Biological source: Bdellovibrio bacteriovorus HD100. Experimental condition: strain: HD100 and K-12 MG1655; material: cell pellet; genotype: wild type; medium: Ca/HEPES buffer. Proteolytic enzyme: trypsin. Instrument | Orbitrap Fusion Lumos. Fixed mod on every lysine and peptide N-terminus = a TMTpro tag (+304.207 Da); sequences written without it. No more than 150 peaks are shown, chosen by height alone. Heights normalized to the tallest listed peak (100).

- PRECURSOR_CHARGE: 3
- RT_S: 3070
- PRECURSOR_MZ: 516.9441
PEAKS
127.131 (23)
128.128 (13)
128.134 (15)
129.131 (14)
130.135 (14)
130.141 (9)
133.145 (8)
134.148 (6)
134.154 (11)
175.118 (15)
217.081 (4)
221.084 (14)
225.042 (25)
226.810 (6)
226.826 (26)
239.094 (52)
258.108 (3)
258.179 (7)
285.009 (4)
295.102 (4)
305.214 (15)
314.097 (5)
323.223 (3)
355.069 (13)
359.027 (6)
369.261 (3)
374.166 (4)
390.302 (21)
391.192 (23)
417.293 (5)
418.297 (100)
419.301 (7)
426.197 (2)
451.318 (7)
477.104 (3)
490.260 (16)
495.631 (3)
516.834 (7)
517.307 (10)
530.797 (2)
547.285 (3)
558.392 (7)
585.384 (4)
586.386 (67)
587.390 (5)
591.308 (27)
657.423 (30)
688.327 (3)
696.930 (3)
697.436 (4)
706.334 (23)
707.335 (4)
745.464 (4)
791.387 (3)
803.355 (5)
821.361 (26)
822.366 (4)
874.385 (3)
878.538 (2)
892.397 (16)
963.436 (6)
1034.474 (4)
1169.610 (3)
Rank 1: IPAAADDTVTDR
Confidence: 99%
Close rivals: none close
Elemental formula: C59[13C]7H110N16[15N]2O24
Precursor mass error: -0.7 ppm
Explained intensity: 71%
Backbone bonds with an ion: 10 of 11
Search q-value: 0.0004
Source protein: Uncharacterized protein (Bd1104, Q6MNX3)
Residues: 264-275
Neutral mass: 1547.810 Da
Residues whose order the peaks leave open: T10-D11
Ions assigned: 127.13 is reporter | 128.13 is reporter | 128.13 is reporter | 129.13 is reporter | 130.14 is reporter | 130.14 is reporter | 133.15 is reporter | 134.15 is reporter | 134.15 is reporter | 175.12 is y1 | 217.08 is internal-DT | 258.11 is internal-AAD | 305.21 is tag ion | 374.17 is y3-NH3 | 390.30 is a1 | 391.19 is y3 | 418.30 is b1 | 419.30 is b1 M+1 | 426.20 is internal-PAAAD | 490.26 is y4 | 558.39 is a3 | 586.39 is b3 | 587.39 is b3 M+1 | 591.31 is y5 | 657.42 is b4 | 688.33 is y6-H2O | 706.33 is y6 | 707.34 is y6 M+1 | 803.36 is y7-H2O | 821.36 is y7 | 822.37 is y7 M+1 | 874.39 is y8-H2O | 892.40 is y8 | 963.44 is y9 | 1034.47 is y10